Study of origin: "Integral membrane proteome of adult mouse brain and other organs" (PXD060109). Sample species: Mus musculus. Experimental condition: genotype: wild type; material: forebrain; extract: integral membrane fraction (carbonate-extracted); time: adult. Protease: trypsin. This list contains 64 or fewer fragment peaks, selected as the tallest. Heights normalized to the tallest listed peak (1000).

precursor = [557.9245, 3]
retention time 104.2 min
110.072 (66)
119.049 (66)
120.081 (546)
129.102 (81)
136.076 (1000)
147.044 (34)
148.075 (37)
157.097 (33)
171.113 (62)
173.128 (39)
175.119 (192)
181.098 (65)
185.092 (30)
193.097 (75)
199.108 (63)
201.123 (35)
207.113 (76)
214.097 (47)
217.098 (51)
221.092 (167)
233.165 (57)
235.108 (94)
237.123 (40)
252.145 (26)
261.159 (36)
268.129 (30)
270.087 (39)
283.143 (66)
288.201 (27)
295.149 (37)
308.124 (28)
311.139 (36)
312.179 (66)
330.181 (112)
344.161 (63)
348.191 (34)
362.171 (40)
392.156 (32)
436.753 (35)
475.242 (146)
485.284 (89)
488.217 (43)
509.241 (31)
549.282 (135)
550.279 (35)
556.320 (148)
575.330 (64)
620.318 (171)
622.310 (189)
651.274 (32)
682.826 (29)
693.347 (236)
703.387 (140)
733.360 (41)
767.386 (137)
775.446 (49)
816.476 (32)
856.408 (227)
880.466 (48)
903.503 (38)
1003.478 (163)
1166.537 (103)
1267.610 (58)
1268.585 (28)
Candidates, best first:
1. YGSPTYFYAFYHR | 99%
Molecular formula: C83H102N18O20
Bond coverage: 10 of 12
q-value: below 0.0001
Precursor neutral mass: 1670.752 Da
Order taken from the database: Y1-G2, P4-T5
Assignments:
Y immonium 136.076
F immonium 120.081
y5 693.347
y6 856.408
y1 175.119
y4 622.310
b2 221.092
y7 1003.478
y3 475.242
y8 1166.537
a2 193.097
H immonium 110.072
internal-YF-CO 283.143
y2 312.179
internal-PT-H2O 181.098
internal-PT 199.108
internal-PTY-H2O 344.161
internal-PT-CO 171.113
b5-H2O 488.217
internal-PTY 362.171
y2-NH3 295.149
internal-YF 311.139
internal-SP-CO 157.097
b6-H2O 651.274
internal-PTYF 509.241
internal-SP 185.092
y10²⁺ 682.826
b3 308.124
Likely also present: FSLFAGGM(ox)LR (2+, m/z 557.79): b2 235.108, y2 288.201, b3 348.191, y5 549.282, y6 620.318, y7 767.386, y8 880.466